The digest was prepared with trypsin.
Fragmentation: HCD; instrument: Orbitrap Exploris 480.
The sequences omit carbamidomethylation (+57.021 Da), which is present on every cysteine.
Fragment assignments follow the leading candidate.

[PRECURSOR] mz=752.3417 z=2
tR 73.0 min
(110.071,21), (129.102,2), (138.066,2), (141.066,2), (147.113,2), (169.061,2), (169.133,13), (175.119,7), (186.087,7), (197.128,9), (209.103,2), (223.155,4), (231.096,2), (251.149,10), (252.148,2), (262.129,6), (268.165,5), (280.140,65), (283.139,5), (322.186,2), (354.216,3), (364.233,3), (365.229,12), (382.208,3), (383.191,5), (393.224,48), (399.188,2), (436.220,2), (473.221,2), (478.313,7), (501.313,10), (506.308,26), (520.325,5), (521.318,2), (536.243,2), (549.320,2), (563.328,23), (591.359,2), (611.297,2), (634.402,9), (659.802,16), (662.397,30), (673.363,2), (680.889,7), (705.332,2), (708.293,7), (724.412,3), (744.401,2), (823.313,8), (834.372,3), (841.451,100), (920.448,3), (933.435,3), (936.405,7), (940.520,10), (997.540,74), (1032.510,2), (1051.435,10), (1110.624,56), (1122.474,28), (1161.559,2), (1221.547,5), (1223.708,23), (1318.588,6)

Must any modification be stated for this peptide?
No, none.

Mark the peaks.
175.119: y1 +R, 536.243: y4 +EMT, 708.293: y6 +GD, 823.313: y7 +D, 936.405: y8 +L, 1051.435: y9 +D, 1122.474: y10 +A, 1221.547: y11 +V, 1318.588: y12 +P, 659.802: y12^2, 186.087: b2 +AN, 283.139: b3 +P, 382.208: b4 +V, 169.061: b2-17, 436.220: b5-17, 354.216: a4

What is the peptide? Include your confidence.
* ANPVADLDGDEMTR, probability 0.99

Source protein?
Isocitrate dehydrogenase [NADP] (icd, Q1MG04, Rhizobium johnstonii), residues 7 to 20; the same sequence is also encoded elsewhere (other genes: 18).

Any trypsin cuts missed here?
None present.

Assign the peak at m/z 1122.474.
The peak at m/z 1122.474 comes from y10, that is, the last 10 residues (ADLDGDEMTR), charge 1+.

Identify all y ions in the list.
y1, y4, y6, y7, y8, y9, y10, y11 and y12.